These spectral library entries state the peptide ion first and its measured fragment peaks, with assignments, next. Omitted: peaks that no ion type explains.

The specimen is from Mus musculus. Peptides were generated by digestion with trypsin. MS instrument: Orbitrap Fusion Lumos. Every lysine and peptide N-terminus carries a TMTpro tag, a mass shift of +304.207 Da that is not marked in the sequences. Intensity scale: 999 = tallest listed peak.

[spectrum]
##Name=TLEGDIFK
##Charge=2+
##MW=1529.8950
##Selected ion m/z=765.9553
120.081; 51 [F immonium]
305.214; 369 [intact tag]
378.267; 58 [a1]
406.262; 487 [b1]
451.320; 576 [y1]
491.351; 57 [a2]
501.337; 53 [b2-H2O]
519.347; 230 [b2]
598.389; 371 [y2]
620.391; 43 [a3]
648.389; 326 [b3]
705.410; 61 [b4]
711.473; 390 [y3]
802.431; 46 [b5-H2O]
820.438; 999 [b5]
826.499; 115 [y4]
883.521; 313 [y5]
905.530; 57 [a6]
933.521; 421 [b6]
994.556; 39 [y6-H2O]
1012.562; 135 [y6]
1052.599; 57 [a7]
1062.573; 40 [b7-H2O]
1080.589; 272 [b7]
1125.647; 104 [y7]
Reliability: 99%

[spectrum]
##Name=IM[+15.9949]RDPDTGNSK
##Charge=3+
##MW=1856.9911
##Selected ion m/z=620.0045
305.214; 513 [intact tag]
390.304; 999 [a1]
418.299; 358 [b1]
451.320; 518 [y1]
538.352; 418 [y2]
647.341; 165 [y9 2+]
652.393; 184 [y3]
709.417; 486 [y4]
772.464; 830 [b4-CH4SO]
810.462; 784 [y5]
836.463; 339 [b4]
984.544; 996 [b6-CH4SO]
1022.543; 851 [y7]
1048.544; 368 [b6]
Reliability: 99%

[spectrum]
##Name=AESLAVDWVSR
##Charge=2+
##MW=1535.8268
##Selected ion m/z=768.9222
159.091; 120 [W immonium]
175.119; 148 [y1]
245.124; 40 [y2-NH3]
262.150; 48 [y2]
305.214; 218 [intact tag]
376.251; 159 [b1]
505.294; 102 [b2]
530.271; 68 [y4-NH3]
547.299; 999 [y4]
592.325; 91 [b3]
662.325; 60 [y5]
705.409; 149 [b4]
776.446; 157 [b5]
832.432; 65 [y7]
875.516; 65 [b6]
945.521; 43 [y8]
990.541; 341 [b7]
1032.547; 135 [y9]
1161.594; 85 [y10]
Reliability: 99%

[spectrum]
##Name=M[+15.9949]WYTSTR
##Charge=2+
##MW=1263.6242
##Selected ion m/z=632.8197
112.086; 129 [R-NH3 immonium]
136.076; 319 [Y immonium]
158.092; 222 [y1-NH3]
175.118; 999 [y1]
259.139; 345 [y2-NH3]
276.165; 165 [y2]
305.213; 581 [intact tag]
346.170; 146 [y3-NH3]
363.198; 242 [y3]
447.215; 163 [y4-NH3]
452.250; 190 [b1]
464.246; 106 [y4]
574.329; 247 [b2-CH4SO]
638.329; 137 [b2]
737.392; 137 [b3-CH4SO]
796.358; 299 [y6-NH3]
813.385; 206 [y6]
838.437; 141 [b4-CH4SO]
971.468; 352 [b5-H2O]
Reliability: 99%

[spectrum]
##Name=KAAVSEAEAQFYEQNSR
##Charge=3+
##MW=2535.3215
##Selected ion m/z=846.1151
175.119; 791 [y1]
305.214; 778 [intact tag]
369.262; 441 [b1 2+]
440.299; 999 [b3 2+]
487.225; 344 [y4-NH3]
504.251; 551 [y4]
533.347; 374 [b5 2+]
597.872; 752 [b6 2+]
633.293; 348 [y5]
737.523; 423 [b1]
796.365; 392 [y6]
943.425; 885 [y7]
1142.521; 858 [y9]
1342.603; 711 [y11]
1394.815; 698 [b8]
1558.688; 411 [y13]
1799.807; 391 [y16]
Reliability: 99%

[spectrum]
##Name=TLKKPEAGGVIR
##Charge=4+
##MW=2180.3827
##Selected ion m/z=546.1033
158.092; 135 [y1-NH3]
175.118; 999 [y1]
278.168; 87 [y6-NH3 2+]
288.203; 83 [y2]
305.214; 360 [intact tag]
501.314; 118 [y5]
537.352; 122 [b6 3+]
572.352; 271 [y6]
798.445; 765 [y8]
1383.948; 190 [b4]
1795.121; 336 [b9]
1866.195; 155 [a10]
1894.189; 191 [b10]
Reliability: 98%